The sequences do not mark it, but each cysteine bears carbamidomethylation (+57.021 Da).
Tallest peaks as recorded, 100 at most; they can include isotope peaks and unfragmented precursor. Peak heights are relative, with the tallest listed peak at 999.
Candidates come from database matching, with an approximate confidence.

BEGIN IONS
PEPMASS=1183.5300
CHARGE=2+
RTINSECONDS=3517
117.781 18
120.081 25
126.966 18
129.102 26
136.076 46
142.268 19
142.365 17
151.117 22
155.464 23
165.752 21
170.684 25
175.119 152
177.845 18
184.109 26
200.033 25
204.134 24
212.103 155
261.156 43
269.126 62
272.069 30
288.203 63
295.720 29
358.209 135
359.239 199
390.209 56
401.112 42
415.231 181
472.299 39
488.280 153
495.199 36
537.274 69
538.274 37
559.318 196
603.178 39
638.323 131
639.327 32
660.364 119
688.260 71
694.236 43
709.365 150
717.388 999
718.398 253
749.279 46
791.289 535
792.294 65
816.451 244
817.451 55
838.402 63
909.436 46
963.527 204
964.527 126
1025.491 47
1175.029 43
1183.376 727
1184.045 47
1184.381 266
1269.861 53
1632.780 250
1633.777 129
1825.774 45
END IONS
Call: [Acetyl]-GPNICCAEELGCFVGTAEALR (0.90)
Formula: C98H156N28O34S3
Calculated monoisotopic mass: 2365.0501 Da
Matched intensity: 46%
From protein: Oxytocin-neurophysin 1 (OXT, P01178)
Stretches of unproven order: G1-C12
Peak assignments:
y1 175.119
y2 288.203
y3 359.239
y4 488.280
y5 559.318
y6 660.364
y7 717.388
y8 816.451
y9 963.527
y12-H2O²⁺ 638.323
p-NH3²⁺ 1175.029
internal-PN-CO 184.109
internal-PN 212.103
Imm-F 120.081
y7 isotope 718.398
y8 isotope 817.451
y9 isotope 964.527

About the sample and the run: Species of origin: Homo sapiens. These are HCD spectra.